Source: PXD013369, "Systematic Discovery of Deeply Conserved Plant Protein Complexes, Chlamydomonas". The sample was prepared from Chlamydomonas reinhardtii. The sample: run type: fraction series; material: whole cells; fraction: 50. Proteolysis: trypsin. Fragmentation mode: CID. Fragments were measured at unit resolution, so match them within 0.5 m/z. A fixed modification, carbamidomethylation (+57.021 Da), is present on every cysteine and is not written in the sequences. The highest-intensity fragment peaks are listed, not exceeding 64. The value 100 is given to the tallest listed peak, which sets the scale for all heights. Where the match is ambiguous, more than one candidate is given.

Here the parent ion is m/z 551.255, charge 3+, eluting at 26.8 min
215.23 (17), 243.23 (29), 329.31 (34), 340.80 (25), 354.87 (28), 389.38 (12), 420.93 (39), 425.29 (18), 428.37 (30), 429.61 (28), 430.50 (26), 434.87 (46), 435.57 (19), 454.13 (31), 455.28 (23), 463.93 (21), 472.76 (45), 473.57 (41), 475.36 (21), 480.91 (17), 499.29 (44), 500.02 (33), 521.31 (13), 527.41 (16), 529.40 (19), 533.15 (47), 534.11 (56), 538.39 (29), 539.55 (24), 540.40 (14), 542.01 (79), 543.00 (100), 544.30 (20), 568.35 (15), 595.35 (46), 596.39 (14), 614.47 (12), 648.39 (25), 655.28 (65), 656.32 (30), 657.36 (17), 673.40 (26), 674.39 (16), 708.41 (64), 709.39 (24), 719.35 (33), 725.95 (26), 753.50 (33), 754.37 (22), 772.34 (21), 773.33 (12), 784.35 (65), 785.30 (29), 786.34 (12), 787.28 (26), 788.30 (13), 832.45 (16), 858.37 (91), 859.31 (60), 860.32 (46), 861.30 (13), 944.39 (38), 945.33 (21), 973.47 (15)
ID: RHMLGLCESNFCK (confidence 0.99)
Modifications: only the fixed ones
Chemical formula: C68H110N22O20S3
Explained intensity: 43%
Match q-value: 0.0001
From protein: Uncharacterized protein (CHLRE_10g421300v5, A0A2K3D970)
Position in protein: 206-218
Taxon: Chlamydomonas reinhardtii
Precursor neutral mass: 1650.743 Da
Annotation:
354.87  b6++
425.29  b3
434.87  b7++
454.13  y3
472.76  y7++
499.29  b8++
521.31  b4-NH3
529.40  y8++
538.39  b4
543.00  b9++
568.35  y4
595.35  b5
596.39  b5 M+1
614.47  y10++
655.28  y5
656.32  y5 M+1
673.40  b11++
708.41  b6
709.39  b6 M+1
753.50  b12++
784.35  y6
785.30  y6 M+1
944.39  y7
945.33  y7 M+1